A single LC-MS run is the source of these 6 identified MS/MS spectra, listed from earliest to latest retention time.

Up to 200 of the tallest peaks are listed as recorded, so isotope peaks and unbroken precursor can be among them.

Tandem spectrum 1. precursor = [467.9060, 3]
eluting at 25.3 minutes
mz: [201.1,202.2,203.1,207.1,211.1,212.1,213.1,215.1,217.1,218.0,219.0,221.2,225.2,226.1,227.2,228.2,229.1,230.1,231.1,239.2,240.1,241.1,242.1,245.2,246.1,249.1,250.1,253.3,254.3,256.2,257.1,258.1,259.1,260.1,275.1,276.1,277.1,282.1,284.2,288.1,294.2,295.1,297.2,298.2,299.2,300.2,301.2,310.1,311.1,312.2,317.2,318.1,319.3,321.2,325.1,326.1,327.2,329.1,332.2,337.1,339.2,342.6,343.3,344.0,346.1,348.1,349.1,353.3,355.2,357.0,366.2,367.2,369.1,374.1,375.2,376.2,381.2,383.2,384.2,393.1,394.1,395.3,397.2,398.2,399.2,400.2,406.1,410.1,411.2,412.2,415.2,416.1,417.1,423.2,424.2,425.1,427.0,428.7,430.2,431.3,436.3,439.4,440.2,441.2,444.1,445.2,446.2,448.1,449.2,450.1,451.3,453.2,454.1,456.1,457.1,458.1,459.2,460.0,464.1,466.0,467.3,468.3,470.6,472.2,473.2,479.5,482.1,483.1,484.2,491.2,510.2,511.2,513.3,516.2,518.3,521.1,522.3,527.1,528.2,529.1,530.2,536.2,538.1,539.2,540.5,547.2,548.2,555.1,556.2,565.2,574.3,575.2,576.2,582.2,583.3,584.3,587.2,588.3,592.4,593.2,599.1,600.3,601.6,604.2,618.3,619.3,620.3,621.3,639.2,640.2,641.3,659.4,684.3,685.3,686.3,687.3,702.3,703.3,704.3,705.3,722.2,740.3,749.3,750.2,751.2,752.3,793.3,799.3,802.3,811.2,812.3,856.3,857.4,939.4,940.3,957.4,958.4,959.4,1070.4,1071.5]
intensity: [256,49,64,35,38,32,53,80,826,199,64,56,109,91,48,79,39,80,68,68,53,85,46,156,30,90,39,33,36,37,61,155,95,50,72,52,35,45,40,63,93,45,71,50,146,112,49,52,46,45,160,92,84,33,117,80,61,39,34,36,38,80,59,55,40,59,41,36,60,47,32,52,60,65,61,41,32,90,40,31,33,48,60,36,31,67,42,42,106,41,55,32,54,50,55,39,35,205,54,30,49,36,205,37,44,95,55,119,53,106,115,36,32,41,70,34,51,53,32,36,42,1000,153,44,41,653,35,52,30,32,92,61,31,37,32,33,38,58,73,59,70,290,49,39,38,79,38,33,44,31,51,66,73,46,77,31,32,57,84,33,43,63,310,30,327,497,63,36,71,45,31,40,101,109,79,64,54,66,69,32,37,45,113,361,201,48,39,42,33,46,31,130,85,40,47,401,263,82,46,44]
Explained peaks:
y4: 448.1
y5: 547.2
y6: 684.3
y6++: 342.6
y7: 799.3
y7++: 400.2
y8: 856.3
y9: 957.4
y9++: 479.5
y10: 1070.4
y10++: 536.2
y11++: 601.6
b2: 201.1
b4: 445.2
y5-NH3: 530.2
b5-H2O: 528.2
b12-H2O++: 619.3
y5 isotope: 548.2
y8 isotope: 857.4
y9 isotope: 958.4
Likeliest peptide: TVMITGDHVETAK, probability 99%
Molecular formula: C59H100N16O21S; Theoretical neutral mass: 1400.6970 Da; Precursor error: -0.6 ppm; Share of listed intensity explained: 22%; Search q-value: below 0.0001

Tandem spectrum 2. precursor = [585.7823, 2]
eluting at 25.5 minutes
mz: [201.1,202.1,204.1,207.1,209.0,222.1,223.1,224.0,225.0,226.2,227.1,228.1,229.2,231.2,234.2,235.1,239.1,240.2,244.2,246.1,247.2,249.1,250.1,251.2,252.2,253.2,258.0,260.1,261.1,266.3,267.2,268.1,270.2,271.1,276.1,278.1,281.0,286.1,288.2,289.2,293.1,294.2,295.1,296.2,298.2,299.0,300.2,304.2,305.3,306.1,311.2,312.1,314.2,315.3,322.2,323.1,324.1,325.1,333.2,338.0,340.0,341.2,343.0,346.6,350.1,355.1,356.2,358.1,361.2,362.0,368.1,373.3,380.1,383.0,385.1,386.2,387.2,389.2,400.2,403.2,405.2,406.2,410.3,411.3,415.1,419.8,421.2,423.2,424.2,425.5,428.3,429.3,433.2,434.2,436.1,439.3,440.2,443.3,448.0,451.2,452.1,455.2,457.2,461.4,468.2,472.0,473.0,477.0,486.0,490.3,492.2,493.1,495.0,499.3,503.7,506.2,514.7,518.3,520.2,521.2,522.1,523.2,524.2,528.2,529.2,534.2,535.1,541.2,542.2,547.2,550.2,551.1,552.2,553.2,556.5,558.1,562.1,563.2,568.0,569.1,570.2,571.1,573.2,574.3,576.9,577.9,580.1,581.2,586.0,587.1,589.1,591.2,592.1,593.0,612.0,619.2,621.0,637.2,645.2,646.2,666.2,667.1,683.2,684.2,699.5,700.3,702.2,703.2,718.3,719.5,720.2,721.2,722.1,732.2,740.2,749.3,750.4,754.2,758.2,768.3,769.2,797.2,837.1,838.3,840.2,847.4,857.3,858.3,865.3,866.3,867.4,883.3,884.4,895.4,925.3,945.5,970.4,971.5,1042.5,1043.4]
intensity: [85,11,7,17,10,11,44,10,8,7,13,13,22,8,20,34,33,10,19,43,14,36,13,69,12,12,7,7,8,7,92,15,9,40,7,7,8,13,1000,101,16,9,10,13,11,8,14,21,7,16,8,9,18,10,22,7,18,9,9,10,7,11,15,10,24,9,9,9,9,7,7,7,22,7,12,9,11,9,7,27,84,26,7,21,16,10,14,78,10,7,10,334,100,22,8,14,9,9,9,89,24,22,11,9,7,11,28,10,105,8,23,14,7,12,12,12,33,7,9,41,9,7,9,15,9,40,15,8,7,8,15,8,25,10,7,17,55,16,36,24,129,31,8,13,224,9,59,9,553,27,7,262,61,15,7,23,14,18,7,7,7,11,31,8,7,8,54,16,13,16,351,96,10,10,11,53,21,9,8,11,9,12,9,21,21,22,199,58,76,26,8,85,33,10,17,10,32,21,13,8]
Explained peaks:
y2: 288.2
y3: 403.2
y4: 534.2
y5: 591.2
y6: 720.2
y7: 857.3
y7++: 429.3
y8: 970.4
y8++: 486.0
y9++: 521.2
b2: 201.1
b4: 451.2
b5: 580.1
b8: 883.3
y2-NH3: 271.1
y6-H2O: 702.2
b4-H2O: 433.2
b5-H2O: 562.1
b6-H2O: 619.2
b8-H2O: 865.3
a4: 423.2
a5: 552.2
parent-H2O++: 576.9
b4-H2O isotope: 434.2
b4 isotope: 452.1
y4 isotope: 535.1
b5-H2O isotope: 563.2
b5 isotope: 581.2
y5 isotope: 592.1
y6-H2O isotope: 703.2
y6 isotope: 721.2
y7 isotope: 858.3
b8-H2O isotope: 866.3
b8 isotope: 884.4
y8 isotope: 971.5
Likeliest peptide: EALHEGMDLR, probability 99%
Molecular formula: C48H79N15O17S; Theoretical neutral mass: 1169.5499 Da; Precursor error: +0.1 ppm; Share of listed intensity explained: 55%; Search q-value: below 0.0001

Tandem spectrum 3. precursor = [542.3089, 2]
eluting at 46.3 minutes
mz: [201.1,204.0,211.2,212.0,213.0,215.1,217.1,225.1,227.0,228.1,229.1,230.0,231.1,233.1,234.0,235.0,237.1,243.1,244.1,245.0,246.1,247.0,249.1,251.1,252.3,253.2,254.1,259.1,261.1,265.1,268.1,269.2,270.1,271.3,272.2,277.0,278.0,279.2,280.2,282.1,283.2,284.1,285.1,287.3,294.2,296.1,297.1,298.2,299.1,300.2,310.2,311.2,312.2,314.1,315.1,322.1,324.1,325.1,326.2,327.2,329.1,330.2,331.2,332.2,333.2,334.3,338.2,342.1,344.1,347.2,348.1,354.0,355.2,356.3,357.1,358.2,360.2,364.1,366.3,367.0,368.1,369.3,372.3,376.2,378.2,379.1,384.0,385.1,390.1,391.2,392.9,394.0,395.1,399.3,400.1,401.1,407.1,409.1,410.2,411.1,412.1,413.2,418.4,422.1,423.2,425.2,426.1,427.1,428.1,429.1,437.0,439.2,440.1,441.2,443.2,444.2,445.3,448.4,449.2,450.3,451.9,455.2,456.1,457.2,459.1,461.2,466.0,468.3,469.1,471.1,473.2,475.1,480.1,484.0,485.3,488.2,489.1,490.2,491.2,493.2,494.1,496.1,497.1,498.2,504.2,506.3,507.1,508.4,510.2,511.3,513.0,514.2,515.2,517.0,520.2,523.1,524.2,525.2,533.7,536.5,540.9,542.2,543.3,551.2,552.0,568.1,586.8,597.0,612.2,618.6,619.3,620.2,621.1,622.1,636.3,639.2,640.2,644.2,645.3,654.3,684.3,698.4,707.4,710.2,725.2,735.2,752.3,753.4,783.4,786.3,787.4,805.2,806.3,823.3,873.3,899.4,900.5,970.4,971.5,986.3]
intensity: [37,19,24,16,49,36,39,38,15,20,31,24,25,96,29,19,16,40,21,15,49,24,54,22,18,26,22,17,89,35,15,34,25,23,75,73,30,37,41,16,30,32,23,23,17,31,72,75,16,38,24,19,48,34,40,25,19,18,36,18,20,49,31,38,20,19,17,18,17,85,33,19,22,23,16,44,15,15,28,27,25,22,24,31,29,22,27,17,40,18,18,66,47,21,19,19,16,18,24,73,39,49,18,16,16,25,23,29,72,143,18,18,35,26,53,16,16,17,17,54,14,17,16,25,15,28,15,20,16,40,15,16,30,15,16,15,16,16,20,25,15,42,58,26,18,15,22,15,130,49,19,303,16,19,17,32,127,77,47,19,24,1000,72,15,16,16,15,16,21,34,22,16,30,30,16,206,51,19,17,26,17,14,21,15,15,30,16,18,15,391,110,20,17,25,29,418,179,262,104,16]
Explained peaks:
y2: 246.1
y3: 347.2
y4: 510.2
y5: 639.2
y6: 786.3
y7: 899.4
y7++: 450.3
y8: 970.4
b3: 298.2
y3-NH3: 330.2
b3-H2O: 280.2
y4 isotope: 511.3
y5 isotope: 640.2
y6 isotope: 787.4
y7 isotope: 900.5
y8 isotope: 971.5
Likeliest peptide: IALFEYTVK, probability 99%
Molecular formula: C53H82N10O14; Theoretical neutral mass: 1082.6012 Da; Precursor error: +1.9 ppm; Share of listed intensity explained: 26%; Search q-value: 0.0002

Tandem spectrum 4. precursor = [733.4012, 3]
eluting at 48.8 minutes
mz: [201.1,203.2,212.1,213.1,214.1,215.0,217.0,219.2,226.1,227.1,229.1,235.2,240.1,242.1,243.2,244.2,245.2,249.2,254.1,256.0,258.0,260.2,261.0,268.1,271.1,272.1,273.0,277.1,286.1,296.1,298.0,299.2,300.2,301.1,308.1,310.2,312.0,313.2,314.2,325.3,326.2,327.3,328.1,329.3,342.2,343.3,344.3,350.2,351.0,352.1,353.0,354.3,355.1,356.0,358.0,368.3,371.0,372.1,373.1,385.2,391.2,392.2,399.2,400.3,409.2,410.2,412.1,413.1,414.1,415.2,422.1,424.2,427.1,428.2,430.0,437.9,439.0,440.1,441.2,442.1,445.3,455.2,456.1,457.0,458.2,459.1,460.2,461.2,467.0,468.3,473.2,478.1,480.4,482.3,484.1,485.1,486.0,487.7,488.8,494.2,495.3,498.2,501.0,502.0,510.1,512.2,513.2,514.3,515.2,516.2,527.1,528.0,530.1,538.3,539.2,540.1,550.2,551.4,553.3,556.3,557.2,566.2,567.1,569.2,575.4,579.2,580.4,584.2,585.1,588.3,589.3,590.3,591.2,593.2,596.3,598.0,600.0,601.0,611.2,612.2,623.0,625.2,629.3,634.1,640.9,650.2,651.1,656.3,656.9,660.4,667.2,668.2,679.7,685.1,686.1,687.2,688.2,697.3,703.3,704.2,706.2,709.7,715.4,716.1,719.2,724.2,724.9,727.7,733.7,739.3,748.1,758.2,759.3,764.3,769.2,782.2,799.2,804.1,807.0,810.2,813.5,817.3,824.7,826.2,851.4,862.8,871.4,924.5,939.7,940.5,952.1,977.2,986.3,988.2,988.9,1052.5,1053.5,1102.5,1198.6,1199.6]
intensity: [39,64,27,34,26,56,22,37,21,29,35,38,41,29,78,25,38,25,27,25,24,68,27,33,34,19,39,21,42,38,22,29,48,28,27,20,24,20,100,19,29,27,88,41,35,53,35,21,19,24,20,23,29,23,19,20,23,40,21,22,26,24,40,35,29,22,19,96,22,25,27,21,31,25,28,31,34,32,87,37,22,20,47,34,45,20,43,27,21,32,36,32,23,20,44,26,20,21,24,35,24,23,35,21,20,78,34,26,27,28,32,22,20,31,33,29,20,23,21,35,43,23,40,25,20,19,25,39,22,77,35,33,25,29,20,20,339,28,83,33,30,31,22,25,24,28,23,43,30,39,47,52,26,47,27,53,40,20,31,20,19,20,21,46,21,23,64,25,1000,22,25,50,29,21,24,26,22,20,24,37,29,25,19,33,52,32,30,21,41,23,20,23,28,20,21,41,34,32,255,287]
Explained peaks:
y2: 260.2
y4: 460.2
y5: 588.3
y6: 687.2
y8: 871.4
y11: 1198.6
y11++: 600.0
b2: 203.2
b7: 703.3
b10++: 501.0
b6-H2O: 556.3
y5 isotope: 589.3
Likeliest peptide: TTTGNVELAIPDDLAVKAELK, probability 99%
Molecular formula: C96H164N24O34; Theoretical neutral mass: 2197.1842 Da; Precursor error: -1.1 ppm; Share of listed intensity explained: 13%; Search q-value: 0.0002

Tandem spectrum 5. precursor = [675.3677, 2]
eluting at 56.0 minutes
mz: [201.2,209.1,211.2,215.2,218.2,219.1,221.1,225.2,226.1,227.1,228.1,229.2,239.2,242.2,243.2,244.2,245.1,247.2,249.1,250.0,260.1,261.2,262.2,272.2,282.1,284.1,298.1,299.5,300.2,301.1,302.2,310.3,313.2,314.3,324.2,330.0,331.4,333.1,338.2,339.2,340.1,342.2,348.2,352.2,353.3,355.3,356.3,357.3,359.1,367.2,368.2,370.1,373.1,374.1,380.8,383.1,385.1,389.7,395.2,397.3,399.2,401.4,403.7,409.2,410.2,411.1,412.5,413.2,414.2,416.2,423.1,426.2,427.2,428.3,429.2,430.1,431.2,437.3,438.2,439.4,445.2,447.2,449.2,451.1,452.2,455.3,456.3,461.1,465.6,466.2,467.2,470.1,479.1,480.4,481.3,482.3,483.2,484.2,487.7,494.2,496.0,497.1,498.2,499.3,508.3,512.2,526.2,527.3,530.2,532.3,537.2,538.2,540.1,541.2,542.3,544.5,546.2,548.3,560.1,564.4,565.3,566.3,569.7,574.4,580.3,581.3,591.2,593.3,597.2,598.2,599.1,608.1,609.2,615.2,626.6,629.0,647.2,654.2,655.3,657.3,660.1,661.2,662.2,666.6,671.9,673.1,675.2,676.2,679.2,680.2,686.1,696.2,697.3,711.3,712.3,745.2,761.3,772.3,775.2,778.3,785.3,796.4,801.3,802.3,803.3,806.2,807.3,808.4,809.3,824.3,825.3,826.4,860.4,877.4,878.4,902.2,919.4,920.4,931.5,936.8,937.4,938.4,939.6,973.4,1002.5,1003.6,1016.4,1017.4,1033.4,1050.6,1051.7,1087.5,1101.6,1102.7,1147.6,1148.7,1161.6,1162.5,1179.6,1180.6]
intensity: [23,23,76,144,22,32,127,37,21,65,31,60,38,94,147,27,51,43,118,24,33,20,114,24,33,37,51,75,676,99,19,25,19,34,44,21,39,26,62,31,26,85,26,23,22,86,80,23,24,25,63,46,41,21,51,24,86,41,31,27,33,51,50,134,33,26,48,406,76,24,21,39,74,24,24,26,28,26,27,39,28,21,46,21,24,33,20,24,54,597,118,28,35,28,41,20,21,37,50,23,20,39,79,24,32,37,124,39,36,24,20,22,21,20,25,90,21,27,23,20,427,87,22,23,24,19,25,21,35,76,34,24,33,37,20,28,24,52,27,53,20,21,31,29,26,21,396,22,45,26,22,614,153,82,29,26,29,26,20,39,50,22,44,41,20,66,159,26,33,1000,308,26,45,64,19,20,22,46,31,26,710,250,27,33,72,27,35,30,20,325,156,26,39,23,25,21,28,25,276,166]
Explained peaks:
y2: 262.2
y3: 409.2
y4: 466.2
y5: 565.3
y6: 696.2
y7: 824.3
y8: 937.4
y9: 1050.6
y10: 1179.6
b3: 300.2
b4: 413.2
b5: 526.2
y7-NH3: 807.3
y10-H2O: 1161.6
b3-H2O: 282.1
b4-H2O: 395.2
b5-H2O: 508.3
a4: 385.1
y3 isotope: 410.2
b4 isotope: 414.2
y4 isotope: 467.2
b5 isotope: 527.3
y5 isotope: 566.3
y6 isotope: 697.3
y7-NH3 isotope: 808.4
y7 isotope: 825.3
y8 isotope: 938.4
y9 isotope: 1051.7
y10 isotope: 1180.6
Likeliest peptide: AVELLQMVGFSR, probability 99%
Molecular formula: C60H100N16O17S; Theoretical neutral mass: 1348.7173 Da; Precursor error: +2.6 ppm; Share of listed intensity explained: 52%; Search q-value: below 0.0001

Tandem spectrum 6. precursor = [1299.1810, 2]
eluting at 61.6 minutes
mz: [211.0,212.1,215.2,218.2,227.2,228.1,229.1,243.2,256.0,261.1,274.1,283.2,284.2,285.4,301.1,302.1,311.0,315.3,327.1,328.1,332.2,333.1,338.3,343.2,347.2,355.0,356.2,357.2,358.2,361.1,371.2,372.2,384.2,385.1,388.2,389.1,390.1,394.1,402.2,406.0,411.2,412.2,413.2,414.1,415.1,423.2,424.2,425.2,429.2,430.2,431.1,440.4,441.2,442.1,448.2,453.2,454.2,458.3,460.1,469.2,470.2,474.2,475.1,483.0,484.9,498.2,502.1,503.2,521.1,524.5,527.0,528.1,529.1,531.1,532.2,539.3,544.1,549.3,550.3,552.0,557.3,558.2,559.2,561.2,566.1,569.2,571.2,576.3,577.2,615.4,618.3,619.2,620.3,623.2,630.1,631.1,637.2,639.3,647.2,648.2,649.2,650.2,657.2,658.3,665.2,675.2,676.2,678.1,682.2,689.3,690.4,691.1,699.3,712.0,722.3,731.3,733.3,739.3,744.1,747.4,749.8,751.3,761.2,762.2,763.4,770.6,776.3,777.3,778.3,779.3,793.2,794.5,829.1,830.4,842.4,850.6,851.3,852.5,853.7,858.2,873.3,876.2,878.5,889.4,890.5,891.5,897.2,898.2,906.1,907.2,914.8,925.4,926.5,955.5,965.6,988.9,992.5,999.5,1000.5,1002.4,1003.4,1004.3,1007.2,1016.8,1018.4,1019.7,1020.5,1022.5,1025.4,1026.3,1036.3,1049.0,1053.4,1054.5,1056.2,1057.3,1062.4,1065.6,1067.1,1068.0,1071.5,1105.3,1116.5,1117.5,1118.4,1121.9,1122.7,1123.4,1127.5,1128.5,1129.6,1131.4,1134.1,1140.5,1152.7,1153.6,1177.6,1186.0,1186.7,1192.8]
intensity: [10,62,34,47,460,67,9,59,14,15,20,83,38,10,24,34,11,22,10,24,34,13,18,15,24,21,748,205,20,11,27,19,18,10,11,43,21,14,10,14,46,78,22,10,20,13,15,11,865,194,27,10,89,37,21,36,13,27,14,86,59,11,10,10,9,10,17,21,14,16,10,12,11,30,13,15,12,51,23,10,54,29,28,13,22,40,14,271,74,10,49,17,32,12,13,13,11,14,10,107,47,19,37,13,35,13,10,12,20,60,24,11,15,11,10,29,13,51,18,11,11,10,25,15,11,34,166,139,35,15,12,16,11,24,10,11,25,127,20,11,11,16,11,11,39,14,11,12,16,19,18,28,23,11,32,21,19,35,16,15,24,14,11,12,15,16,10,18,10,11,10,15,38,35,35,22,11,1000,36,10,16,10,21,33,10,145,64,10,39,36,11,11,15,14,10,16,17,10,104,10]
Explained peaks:
y2: 218.2
y3: 332.2
y4: 429.2
y5: 576.3
y6: 689.3
y7: 852.5
y10: 1127.5
y20++: 1121.9
b2: 227.2
b3: 356.2
b4: 469.2
b10: 1116.5
y4-H2O: 411.2
y4-NH3: 412.2
a3: 328.1
a4: 441.2
b3 isotope: 357.2
y4-NH3 isotope: 413.2
y4 isotope: 430.2
y5 isotope: 577.2
y6 isotope: 690.4
Likeliest peptide: LIEIPGFSC(cam)VKPEGAFYLFPNAK, probability 99%
Molecular formula: C124H185N27O32S; Theoretical neutral mass: 2596.3400 Da; Precursor error: +2.9 ppm; Share of listed intensity explained: 42%; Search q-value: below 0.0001

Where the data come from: organism=Bacillus subtilis subsp. subtilis NCIB 3610 = ATCC 6051 = DSM 10. Sample conditions: strain: NCIB 3610; material: pellicle biofilm cells; time: 32 h. The peptides result from digestion with trypsin. Fragmentation method: HCD. Low-resolution MS/MS; allow 0.5 m/z on fragment masses.